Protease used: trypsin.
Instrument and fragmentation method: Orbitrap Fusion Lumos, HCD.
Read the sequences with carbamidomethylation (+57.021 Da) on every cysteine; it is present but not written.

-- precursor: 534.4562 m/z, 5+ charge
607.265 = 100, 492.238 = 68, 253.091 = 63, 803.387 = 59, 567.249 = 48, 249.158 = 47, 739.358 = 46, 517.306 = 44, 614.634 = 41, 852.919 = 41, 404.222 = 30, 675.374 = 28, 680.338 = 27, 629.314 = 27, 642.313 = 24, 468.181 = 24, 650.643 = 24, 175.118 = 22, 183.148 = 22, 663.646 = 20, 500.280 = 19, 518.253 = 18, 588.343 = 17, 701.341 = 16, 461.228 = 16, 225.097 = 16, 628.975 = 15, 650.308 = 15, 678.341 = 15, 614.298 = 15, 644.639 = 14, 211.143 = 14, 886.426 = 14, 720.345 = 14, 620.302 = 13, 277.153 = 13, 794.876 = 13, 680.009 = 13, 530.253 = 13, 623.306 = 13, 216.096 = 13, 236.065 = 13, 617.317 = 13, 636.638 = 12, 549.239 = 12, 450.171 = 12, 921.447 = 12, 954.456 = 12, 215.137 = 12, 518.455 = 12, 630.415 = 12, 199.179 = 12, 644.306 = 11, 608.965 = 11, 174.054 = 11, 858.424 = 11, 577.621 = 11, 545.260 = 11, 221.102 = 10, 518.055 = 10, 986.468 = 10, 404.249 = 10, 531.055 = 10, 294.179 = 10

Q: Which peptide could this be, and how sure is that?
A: DHTNVLM(ox)HVQGYFRPHIDSTER (0.99)

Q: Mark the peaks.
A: {"y1": 175.12, "y4": 492.24, "y5": 607.27, "y6": 720.35, "y8": 954.46, "y10(2+)": 629.31, "y12(2+)": 739.36, "y13(2+)": 803.39, "y14(2+)": 852.92, "y15(2+)": 921.45, "y15(3+)": 614.63, "y16(3+)": 663.65, "y17(3+)": 701.34, "b2": 253.09, "b4": 468.18, "b5": 567.25, "b6": 680.34, "b16(3+)": 650.31, "y13-NH3(2+)": 794.88, "b4-H2O": 450.17, "b5-H2O": 549.24, "a2": 225.10, "parent-NH3(5+)": 531.06, "internal TN": 216.10, "b16(3+) M+1": 650.64}